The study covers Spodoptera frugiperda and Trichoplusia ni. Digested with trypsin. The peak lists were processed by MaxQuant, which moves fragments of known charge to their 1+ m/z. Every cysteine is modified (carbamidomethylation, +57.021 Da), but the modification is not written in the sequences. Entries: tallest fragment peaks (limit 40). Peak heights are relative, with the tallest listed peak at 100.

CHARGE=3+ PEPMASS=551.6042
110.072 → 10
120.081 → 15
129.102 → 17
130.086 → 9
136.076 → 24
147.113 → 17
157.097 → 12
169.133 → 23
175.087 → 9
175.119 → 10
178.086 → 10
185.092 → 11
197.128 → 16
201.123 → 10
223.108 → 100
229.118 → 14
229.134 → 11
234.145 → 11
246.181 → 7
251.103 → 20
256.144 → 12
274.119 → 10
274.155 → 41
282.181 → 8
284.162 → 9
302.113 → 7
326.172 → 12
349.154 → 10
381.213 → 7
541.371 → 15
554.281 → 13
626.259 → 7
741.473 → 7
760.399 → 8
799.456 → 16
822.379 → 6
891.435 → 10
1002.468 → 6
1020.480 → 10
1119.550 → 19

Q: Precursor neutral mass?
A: Mass (neutral) 1651.791 Da, computed as (m/z − 1.00728) × 3.

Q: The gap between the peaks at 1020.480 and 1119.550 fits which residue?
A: It works out to 99.070, which fits valine (V) (residue mass 99.068).

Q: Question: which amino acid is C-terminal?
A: Lysine, i.e. K.

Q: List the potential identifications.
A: SYSPVVEMHEIFSK
Certainty: high, 99%

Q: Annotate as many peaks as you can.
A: 110.072 = immonium H, 120.081 = immonium F, 129.102 = y1-H2O, 130.086 = y1-NH3, 136.076 = immonium Y, 147.113 = y1, 157.097 = internal-SP-CO, 169.133 = internal-PV-CO, 185.092 = internal-SP, 197.128 = internal-PV, 201.123 = internal-VE-CO, 223.108 = a2, 229.118 = internal-VE, 234.145 = y2, 251.103 = b2, 284.162 = internal-SPV, 381.213 = y3, 760.399 = y6, 891.435 = y7, 1002.468 = y8-H2O, 1020.480 = y8, 1119.550 = y9

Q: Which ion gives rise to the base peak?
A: That peak, m/z 223.108, is a2: the first 2 residues (SY), charge 1+, minus CO.